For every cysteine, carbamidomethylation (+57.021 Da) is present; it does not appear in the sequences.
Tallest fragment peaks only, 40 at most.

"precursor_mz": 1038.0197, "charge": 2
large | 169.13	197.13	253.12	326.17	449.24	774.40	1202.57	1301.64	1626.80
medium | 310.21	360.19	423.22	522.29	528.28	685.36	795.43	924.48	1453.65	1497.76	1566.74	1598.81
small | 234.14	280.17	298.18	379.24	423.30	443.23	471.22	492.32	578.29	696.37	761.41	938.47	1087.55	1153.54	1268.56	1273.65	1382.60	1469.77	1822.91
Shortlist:
  RLEEPAVEYDVPVEPVYA	0.99
Modified residues: none | Elemental formula: C95H143N21O31 | Calculated mass: 2074.0259 Da | Precursor error: -0.5 ppm | Share of listed intensity explained: 86% | Backbone bonds with an ion: 10 of 17 | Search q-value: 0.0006 | From protein: Kinase, NEK (GL50803_0011390, A8BH18) | Protein positions: 509-526 | Taxon: Giardia intestinalis | Specificity: one end was not made by the enzyme | Order not shown by the fragments: R1-E4, P5-A6, P12-V13, P15-V16, Y17-A18
Matched peaks: 253.12 [y2+ +YA]; 449.24 [y4+ +PV]; 578.29 [y5+ +E]; 774.40 [y7+ +PV]; 528.28 [b4+]; 696.37 [b6+ +PA]; 795.43 [b7+ +V]; 924.48 [b8+ +E]; 1087.55 [b9+ +Y]; 1202.57 [b10+ +D]; 1301.64 [b11+ +V]; 1497.76 [b13+ +PV]; 1626.80 [b14+ +E]; 1822.91 [b16+ +PV]; 1273.65 [a11+]; 1469.77 [a13+]; 1598.81 [a14+]; 169.13 [int(VP-CO)]; 197.13 [int(VP)]; 326.17 [int(PVE)]; 360.19 [int(PVY)]; 423.22 [int(PVEP)]; 522.29 [int(PVEPV)]; 685.36 [int(PVEPVY)]

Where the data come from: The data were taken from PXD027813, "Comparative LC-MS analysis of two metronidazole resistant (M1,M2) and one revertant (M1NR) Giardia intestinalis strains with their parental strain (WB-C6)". The sample was obtained from Giardia lamblia ATCC 50803. Conditions of this sample: material: trophozoite cells; medium: TYI-S-33; strain: WB-C6; genotype: parental, metronidazole sensitive. Digestion: trypsin. Instrument = Q Exactive Plus; fragmentation = HCD.